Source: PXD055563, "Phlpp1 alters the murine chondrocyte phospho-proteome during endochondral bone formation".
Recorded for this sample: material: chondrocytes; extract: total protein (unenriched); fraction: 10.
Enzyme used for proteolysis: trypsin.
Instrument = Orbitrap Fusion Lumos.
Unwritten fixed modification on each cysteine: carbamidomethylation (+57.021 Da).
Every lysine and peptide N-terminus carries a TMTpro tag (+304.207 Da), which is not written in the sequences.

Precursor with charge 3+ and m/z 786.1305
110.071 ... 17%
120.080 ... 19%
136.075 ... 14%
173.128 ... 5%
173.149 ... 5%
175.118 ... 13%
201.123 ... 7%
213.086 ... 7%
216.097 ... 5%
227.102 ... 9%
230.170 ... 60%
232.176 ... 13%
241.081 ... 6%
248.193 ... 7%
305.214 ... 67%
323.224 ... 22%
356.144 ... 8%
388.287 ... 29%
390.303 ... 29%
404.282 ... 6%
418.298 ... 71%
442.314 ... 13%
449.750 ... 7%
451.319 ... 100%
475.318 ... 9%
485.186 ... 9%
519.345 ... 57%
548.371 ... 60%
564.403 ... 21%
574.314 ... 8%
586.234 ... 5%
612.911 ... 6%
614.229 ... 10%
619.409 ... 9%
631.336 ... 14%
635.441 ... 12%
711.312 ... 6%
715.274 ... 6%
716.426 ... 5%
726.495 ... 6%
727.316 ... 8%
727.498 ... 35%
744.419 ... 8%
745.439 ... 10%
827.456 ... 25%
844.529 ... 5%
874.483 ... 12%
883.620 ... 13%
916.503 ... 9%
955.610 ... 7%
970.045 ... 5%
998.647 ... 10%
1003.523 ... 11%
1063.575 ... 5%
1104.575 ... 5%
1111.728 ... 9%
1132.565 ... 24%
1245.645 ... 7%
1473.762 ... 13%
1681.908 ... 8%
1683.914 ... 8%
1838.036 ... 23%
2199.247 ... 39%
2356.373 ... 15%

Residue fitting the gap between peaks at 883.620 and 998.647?
The gap amounts to 115.027; the matching residue is asparagine (N) with deamidation at residue mass 115.027.

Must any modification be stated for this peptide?
Yes, the peptide is modified: deamidation on N10.

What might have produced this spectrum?
LTPEEEEILN[Deamidated]KK (99%)

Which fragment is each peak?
{"305.214": "whole tag", "356.144": "int. PEE", "390.303": "a(1)", "418.298": "b(1)", "442.314": "y(2)++", "451.319": "y(1)", "485.186": "int. PEEE", "519.345": "b(2)", "612.911": "y(5)++", "614.229": "int. PEEEE", "727.316": "int. PEEEEI", "745.439": "b(4)", "874.483": "b(5)", "883.620": "y(2)", "970.045": "y(11)++", "998.647": "y(3)", "1003.523": "b(6)", "1104.575": "a(7)", "1111.728": "y(4)", "1132.565": "b(7)", "1245.645": "b(8)", "1473.762": "b(10)", "1838.036": "y(10)", "2356.373": "precursor"}

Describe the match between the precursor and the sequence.
Taking 786.1312 as the calculated m/z, the error equals -0.9 ppm.

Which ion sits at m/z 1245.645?
m/z 1245.645 is identified as b(8), representing the first 8 residues (LTPEEEEI), charge 1+.

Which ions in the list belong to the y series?
y1, y2, y3, y4, y5, y10 and y11.

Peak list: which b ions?
b1, b2, b4, b5, b6, b7, b8 and b10.